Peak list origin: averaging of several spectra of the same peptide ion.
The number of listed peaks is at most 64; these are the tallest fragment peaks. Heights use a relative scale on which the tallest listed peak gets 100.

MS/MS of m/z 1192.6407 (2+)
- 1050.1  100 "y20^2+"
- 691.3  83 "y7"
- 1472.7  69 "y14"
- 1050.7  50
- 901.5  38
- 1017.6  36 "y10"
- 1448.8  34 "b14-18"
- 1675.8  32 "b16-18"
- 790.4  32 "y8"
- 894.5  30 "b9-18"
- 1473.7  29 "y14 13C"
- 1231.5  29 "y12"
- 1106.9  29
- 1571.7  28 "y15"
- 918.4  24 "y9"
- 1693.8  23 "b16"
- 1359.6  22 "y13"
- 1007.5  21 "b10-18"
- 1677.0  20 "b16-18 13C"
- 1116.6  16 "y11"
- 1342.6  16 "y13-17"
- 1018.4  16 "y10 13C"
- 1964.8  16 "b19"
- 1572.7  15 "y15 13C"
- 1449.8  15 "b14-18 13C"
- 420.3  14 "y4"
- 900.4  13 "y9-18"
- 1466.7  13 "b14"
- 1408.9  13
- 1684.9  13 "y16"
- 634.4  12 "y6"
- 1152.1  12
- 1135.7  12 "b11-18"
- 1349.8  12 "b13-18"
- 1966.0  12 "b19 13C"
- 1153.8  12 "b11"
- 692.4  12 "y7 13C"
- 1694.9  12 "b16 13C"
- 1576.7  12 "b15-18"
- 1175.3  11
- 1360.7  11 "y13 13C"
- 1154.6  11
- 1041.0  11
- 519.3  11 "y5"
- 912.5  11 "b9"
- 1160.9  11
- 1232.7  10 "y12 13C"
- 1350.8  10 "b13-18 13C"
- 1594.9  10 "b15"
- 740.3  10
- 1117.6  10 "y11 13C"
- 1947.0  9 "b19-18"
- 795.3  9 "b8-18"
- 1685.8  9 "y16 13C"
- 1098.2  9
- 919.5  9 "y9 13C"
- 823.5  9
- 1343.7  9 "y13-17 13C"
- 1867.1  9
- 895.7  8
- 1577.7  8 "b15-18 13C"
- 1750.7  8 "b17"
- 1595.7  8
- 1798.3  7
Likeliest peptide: ATLPGM[+15.9949]LLVLQDVVQVGDVDASK (99%)
Modified residues: oxidation on M6; Molecular formula: C104H178N26O35S; Monoisotopic mass: 2383.2669 Da; Bonds covered: 14 of 22; Protein: Probable importin subunit beta-4 (kap123, O60100); Organism: Schizosaccharomyces pombe; Stretches of unproven order: A1-L3, P4-L7, D20-K23

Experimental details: The sample originates from Schizosaccharomyces pombe. Fragmentation = CID. Expect fragment mass errors of up to 0.5 m/z.